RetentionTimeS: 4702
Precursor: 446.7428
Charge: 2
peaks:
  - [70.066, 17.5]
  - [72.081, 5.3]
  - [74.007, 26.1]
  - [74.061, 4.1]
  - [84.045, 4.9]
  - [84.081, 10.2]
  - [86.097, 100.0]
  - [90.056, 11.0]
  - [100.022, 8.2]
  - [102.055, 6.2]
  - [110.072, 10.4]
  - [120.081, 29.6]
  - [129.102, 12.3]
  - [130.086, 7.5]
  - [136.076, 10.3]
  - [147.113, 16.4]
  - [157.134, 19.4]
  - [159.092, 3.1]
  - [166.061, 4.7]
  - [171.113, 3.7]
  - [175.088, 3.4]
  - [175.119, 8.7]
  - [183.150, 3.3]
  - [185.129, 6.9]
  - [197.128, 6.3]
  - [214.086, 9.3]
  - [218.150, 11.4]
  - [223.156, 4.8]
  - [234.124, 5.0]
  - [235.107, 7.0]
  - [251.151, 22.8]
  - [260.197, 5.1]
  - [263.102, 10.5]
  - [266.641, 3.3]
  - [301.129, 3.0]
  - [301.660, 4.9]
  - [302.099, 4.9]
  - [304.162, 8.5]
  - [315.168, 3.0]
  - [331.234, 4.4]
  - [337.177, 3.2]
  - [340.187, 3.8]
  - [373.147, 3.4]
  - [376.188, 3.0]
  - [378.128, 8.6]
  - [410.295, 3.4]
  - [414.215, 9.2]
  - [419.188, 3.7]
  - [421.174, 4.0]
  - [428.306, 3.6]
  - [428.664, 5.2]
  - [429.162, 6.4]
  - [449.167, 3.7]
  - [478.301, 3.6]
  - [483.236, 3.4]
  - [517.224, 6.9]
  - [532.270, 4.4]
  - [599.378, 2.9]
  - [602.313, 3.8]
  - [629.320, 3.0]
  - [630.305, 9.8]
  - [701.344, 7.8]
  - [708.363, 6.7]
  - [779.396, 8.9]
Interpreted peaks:
* 147.113 = y1 +K
* 218.150 = y2 +A
* 331.234 = y3 +L
* 478.301 = y4 +F
* 708.363 = y6 +DD
* 779.396 = y7 +A
* 185.129 = b2 +LA
* 129.102 = y1-H2O
* 130.086 = y1-NH3
* 157.134 = a2
* 302.099 = int ADD
* 376.188 = int DFL
* 378.128 = int DDF
* 449.167 = int ADDF
* 84.081 = immonium K-NH3
* 86.097 = immonium L/I
* 120.081 = immonium F
Best hit: LADDFLAK
Confidence: high
PTMs: none | Calculated monoisotopic mass: 891.4702 Da | Precursor mass error: +1.0 ppm | Intensity explained: 45% | Bond coverage: 6 of 7 | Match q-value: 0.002 | Source protein: Trafficking protein particle complex subunit 3 homolog (trpp-3, P34605) | Precursor neutral mass: 891.471 Da | Order taken from the database: none

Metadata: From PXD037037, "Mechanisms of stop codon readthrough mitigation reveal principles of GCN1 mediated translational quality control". The study covers Caenorhabditis elegans and Homo sapiens. The study examines how metazoan cells clear proteins made by stop codon readthrough into the 3′UTR, involving the BAG6 chaperone complex and the ribosome collision sensor GCN1. Proteomics covers affinity pull-downs (GFP-Trap interactome and mRNA pull-down of a YFP reporter) from C. elegans and samples from human HEK293 cells. enzyme=trypsin. These are HCD spectra acquired on Q Exactive HF.